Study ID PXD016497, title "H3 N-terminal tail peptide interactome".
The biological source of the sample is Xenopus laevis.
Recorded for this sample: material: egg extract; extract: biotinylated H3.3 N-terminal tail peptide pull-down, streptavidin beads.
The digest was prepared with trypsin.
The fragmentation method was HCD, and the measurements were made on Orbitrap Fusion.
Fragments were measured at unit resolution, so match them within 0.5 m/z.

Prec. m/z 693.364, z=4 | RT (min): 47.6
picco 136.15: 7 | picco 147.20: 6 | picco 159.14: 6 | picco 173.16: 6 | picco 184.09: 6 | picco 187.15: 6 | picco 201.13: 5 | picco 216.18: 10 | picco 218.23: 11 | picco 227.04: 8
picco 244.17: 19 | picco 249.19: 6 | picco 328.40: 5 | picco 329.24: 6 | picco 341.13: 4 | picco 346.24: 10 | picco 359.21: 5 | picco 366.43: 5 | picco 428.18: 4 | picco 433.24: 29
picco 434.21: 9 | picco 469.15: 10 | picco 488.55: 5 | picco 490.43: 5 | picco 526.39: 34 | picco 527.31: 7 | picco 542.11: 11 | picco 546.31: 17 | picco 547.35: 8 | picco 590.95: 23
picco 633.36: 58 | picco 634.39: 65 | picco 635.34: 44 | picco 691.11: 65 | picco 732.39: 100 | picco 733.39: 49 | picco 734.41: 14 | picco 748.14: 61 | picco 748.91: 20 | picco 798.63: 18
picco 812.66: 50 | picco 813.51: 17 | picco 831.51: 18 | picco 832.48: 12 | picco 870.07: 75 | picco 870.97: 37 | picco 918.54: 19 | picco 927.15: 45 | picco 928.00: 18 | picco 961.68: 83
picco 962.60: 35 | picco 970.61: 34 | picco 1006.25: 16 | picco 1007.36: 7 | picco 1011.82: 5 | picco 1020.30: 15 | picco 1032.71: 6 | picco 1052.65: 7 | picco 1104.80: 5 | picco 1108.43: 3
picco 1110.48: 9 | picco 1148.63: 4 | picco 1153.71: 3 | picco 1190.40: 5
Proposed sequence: SRPNRLIVDESINEDNSVVSLSQAK, 99%
Modifications: none
Share of listed intensity explained: 74%
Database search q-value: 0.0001
Peak identities: 147.20: y1, 218.23: y2, 346.24: y3, 433.24: y4, 546.31: y5, 633.36: y6, 732.39: y7, 831.51: y8, 918.54: y9, 1032.71: y10, 244.17: b2, 341.13: b3, 469.15: b8 2+, 526.39: b9 2+, 590.95: b10 2+, 634.39: b11 2+, 691.11: b12 2+, 748.14: b13 2+, 812.66: b14 2+, 542.11: b14 3+, 870.07: b15 2+, 927.15: b16 2+, 970.61: b17 2+, 1020.30: b18 2+, 201.13: y2-NH3, 329.24: y3-NH3, 227.04: b2-NH3, 961.68: b17-H2O 2+, 216.18: a2, 434.21: y4 isotope, 547.35: y5 isotope, 733.39: y7 isotope, 832.48: y8 isotope